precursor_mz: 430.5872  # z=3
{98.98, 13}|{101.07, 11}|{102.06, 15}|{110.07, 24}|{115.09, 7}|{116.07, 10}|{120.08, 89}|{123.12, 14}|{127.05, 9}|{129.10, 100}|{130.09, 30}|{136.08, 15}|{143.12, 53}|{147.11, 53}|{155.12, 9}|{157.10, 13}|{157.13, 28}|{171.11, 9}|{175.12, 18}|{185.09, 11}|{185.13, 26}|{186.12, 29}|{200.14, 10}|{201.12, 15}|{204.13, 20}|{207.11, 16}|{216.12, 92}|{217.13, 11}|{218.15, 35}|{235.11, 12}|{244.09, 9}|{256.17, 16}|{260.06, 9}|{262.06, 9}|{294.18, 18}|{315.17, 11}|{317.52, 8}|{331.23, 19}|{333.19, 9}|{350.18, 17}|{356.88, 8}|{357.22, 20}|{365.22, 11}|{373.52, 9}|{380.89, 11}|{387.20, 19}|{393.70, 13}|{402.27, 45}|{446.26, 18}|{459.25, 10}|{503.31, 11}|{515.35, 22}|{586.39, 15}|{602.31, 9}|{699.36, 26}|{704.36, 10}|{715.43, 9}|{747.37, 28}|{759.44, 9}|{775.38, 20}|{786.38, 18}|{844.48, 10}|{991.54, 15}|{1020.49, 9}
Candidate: LGKFEEAIALAK (prob. 99%)
Share of listed intensity explained: 44%
Bond coverage: 10 of 11
Order not fixed by the main ion series: L1-G2
Annotated peaks: 102.06 is imm(E), 120.08 is imm(F), 129.10 is y1-H2O, 130.09 is y1-NH3, 143.12 is a2, 147.11 is y1, 171.11 is b2, 200.14 is y2-H2O, 201.12 is y2-NH3, 218.15 is y2, 256.17 is AIA internal, 331.23 is y3, 402.27 is y4, 515.35 is y5, 586.39 is y6, 704.36 is b6, 715.43 is y7, 844.48 is y8, 991.54 is y9

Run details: organism=Maribacter sp. MAR_2009_72. Digestion of the proteins employed trypsin. The instrument in this experiment was Q Exactive HF; ions were fragmented by HCD.